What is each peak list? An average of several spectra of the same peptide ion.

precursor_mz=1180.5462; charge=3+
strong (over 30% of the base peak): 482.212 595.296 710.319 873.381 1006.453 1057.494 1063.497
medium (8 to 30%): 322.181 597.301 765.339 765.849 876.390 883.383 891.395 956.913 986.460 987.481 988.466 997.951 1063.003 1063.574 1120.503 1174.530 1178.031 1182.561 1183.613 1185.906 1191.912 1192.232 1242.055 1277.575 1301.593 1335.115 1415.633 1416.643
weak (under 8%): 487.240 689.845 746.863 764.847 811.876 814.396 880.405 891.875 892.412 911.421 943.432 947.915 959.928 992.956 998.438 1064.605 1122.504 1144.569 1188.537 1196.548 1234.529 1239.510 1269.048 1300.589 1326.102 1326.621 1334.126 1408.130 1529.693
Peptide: NATLSVHQLVEN[+0.9840]ADQC[+57.0215]MVLDNEALYDIC[+57.0215]FR
Match probability: 0.50
Alternative assignments: NATLSVHQLVENADQ[+0.9840]C[+57.0215]MVLDNEALYDIC[+57.0215]FR [0.25]; N[+0.9840]ATLSVHQLVENADQC[+57.0215]MVLDNEALYDIC[+57.0215]FR [0.15]; NATLSVHQ[+0.9840]LVENADQC[+57.0215]MVLDNEALYDIC[+57.0215]FR [0.10]
Fragment annotation (top candidate): 710.319 [y5]; 873.381 [y6]; 1006.453 [b18^2]; 482.212 [y3]; 1063.497 [b19^2 M+1]; 1057.494 [y8]; 595.296 [y4]; 986.460 [y7]; 1416.643 [y11 M+1]; 1415.633 [y11]; 1277.575 [b23^2]; 1063.003 [b19^2]; 956.913 [b17^2]; 997.951 [b18-NH3^2]; 1242.055 [b22^2]; 1120.503 [b20^2]; 1063.574 [b10]; 322.181 [y2]; 1301.593 [y10 M+1]; 891.395 [b16^2]; 765.849 [y12^2 M+2]; 765.339 [y12^2 M+1]; 1300.589 [y10]; 1334.126 [b24^2]; 1529.693 [b27^2]; 764.847 [y12^2]; 814.396 [y13^2]; 1269.048 [b23-NH3^2]; 947.915 [b17-H2O^2]; 959.928 [y15^2]; 689.845 [b13^2]; 998.438 [b18-NH3^2 M+1]; 487.240 [b5]

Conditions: The sample was obtained from Zea mays. The spectra were recorded with CID fragmentation.